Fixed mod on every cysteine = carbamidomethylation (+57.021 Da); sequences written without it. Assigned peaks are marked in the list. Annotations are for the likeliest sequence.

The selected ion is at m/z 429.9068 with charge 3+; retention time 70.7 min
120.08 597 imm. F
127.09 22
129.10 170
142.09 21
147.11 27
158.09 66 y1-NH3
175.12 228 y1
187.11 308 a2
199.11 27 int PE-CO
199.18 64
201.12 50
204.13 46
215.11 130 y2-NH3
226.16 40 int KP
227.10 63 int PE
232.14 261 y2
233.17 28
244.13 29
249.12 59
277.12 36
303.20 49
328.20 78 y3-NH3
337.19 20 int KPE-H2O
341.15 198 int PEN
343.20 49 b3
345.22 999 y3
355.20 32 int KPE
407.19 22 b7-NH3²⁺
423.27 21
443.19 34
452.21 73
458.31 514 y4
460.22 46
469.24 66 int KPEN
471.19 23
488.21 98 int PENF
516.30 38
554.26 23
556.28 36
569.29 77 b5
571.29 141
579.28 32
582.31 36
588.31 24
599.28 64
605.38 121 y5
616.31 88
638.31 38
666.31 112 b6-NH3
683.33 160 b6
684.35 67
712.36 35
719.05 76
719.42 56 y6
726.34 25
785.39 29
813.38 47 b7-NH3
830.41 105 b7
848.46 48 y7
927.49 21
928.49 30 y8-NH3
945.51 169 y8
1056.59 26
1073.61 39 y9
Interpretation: DVKPENFLIGR (very strong)
Calculated mass: 1286.6983 Da | Backbone bonds with an ion: 9 of 10 | Measured neutral mass: 1286.699 Da | Order taken from the database: D1-V2

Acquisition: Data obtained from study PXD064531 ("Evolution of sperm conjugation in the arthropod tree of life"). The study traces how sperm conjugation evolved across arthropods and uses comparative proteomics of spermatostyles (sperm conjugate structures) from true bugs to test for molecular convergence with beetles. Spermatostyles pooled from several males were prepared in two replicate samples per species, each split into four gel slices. Experimental condition: organism: Cuerna striata; material: spermatostyles (pooled from several males); extract: SDS-PAGE gel slice, in-gel tryptic digest; fraction: gel slice 3. Proteolysis was carried out with trypsin. These spectra were measured on Orbitrap Fusion Lumos.